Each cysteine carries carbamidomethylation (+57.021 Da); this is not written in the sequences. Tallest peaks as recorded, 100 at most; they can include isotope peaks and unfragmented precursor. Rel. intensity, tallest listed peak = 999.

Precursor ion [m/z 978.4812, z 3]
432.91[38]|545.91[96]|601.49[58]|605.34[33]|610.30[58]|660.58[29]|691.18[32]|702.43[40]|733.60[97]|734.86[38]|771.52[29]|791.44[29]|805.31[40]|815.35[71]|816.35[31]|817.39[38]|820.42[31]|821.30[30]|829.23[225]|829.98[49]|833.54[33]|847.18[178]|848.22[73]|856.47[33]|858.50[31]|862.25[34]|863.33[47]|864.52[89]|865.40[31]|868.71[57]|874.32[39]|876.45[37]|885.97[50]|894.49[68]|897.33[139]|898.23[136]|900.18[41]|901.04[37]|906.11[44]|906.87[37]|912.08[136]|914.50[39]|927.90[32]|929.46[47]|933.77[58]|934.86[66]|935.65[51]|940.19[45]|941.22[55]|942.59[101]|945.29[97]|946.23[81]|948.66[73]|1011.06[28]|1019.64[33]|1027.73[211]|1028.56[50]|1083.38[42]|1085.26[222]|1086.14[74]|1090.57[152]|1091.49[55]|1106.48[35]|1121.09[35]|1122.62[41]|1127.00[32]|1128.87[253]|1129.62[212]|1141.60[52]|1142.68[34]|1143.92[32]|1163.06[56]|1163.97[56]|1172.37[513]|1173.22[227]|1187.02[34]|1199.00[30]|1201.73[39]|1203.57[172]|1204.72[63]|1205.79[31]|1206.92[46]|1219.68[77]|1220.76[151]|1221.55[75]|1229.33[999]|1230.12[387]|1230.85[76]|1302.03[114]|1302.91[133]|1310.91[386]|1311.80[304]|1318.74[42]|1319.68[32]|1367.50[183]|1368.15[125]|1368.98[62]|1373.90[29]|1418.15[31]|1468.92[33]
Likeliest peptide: VTLYNSSDFITNLFVEPEGSDRGSGTK (almost certain)
Molecular formula: C128H197N33O46; Mass error: +4.3 ppm; Cleavages seen: 15 of 26; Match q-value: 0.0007; Observed mass: 2932.422 Da; Order taken from the database: V1-T2, F9-I10, N12-L13, P17-E18, G19-D21, R22-K27
Explained peaks:
| m/z | ion |
|---|---|
| 545.91 | y11 2+ |
| 605.34 | y6 |
| 733.60 | y14 2+ |
| 847.18 | y16 2+ |
| 864.52 | y9 |
| 865.40 | y9 isotope |
| 897.33 | y17 2+ |
| 912.08 | y25 3+ |
| 1027.73 | y19 2+ |
| 1085.26 | y20 2+ |
| 1090.57 | y11 |
| 1091.49 | y11 isotope |
| 1128.87 | y21 2+ |
| 1172.37 | y22 2+ |
| 1219.68 | y12 |
| 1229.33 | y23 2+ |
| 1310.91 | y24 2+ |
| 1318.74 | y13 |
| 1319.68 | y13 isotope |
| 1367.50 | y25 2+ |

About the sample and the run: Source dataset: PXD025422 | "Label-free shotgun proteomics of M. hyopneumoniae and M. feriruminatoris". Species listed for the study: Mesomycoplasma hyopneumoniae 232 and Mycoplasma feriruminatoris. Sample details: strain: 232; material: cells; medium: Hayflick medium without glucose with 0.5% sodium pyruvate; time: 48 h growth. Digestion protease: trypsin. These are CID spectra acquired on LTQ Orbitrap Velos. Expect fragment mass errors of up to 0.5 m/z.